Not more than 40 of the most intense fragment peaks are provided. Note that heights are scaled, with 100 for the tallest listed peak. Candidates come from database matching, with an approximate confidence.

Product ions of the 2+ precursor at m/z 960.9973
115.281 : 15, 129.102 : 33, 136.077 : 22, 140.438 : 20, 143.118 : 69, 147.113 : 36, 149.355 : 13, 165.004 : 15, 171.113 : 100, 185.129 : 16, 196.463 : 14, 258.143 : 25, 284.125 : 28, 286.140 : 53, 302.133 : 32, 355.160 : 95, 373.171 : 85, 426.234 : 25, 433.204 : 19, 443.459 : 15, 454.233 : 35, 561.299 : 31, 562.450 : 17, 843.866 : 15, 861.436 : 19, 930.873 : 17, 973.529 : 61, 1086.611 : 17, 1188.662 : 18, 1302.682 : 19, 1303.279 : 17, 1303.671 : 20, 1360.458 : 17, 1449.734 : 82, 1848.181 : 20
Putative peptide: AVDSVFDTILDALKNGDK (prob. 0.99)
PTMs: none | Formula: C84H137N21O30 | Monoisotopic mass: 1919.9840 Da | Error: -2.1 ppm | Bond coverage: 9 of 17
Labelled peaks: 147.113 y1+ | 433.204 y4+ | 561.299 y5+ | 973.529 y9+ | 1086.611 y10+ | 1302.682 y12+ | 171.113 b2+ | 286.140 b3+ | 373.171 b4+ | 129.102 y1-H2O+ | 302.133 y3-NH3+ | 355.160 b4-H2O+ | 454.233 b5-H2O+ | 143.118 a2+ | 258.143 a3+ | 185.129 int(AL)

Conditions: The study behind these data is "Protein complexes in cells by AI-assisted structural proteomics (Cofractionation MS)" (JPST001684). The analysed material came from Bacillus subtilis subsp. subtilis str. 168. Conditions of this sample: strain: 168. Peptides were produced with trypsin as the protease. Acquired on Q Exactive.